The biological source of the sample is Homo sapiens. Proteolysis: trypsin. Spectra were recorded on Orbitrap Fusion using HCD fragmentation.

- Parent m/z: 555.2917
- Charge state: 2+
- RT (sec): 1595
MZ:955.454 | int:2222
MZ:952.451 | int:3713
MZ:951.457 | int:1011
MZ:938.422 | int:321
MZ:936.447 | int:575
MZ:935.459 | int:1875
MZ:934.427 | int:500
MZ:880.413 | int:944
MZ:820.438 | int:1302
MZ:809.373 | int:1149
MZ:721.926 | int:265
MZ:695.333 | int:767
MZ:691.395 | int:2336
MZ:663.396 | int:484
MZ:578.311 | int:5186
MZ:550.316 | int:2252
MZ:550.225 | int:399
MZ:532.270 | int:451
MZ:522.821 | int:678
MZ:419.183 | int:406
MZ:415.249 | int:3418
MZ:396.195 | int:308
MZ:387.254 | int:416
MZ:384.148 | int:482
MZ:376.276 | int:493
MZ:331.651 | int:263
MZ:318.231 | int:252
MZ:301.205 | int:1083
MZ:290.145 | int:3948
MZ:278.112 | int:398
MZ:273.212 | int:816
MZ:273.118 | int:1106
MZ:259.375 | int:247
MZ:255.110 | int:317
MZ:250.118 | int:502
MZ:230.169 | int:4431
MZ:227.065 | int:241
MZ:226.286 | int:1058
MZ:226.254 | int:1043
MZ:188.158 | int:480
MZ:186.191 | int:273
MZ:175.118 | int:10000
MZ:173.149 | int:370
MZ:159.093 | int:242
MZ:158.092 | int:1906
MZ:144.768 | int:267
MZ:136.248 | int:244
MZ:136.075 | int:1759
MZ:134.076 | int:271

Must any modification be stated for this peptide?
Yes, a TMT 6/10/11-plex tag on the N-terminus.

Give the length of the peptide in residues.
7 residues long.

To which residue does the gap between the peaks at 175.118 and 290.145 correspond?
The two peaks differ by 115.027; this matches aspartate (D), residue mass 115.027.

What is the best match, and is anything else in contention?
{"[TMT6plex]-ANYLEDR": "very high, 99%"}

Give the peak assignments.
y1 = 175.12, y2 = 290.15, y3 = 419.18, y4 = 532.27, y5 = 695.33, y6 = 809.37, b1 = 301.21, b2 = 415.25, b3 = 578.31, b4 = 691.40, b5 = 820.44, b6 = 935.46, y1-17 = 158.09, y2-17 = 273.12, a1 = 273.21, a2 = 387.25, a3 = 550.32, a4 = 663.40, int. NY-28 = 250.12, int. NY = 278.11, imm(Y) = 136.08, tag ion = 230.17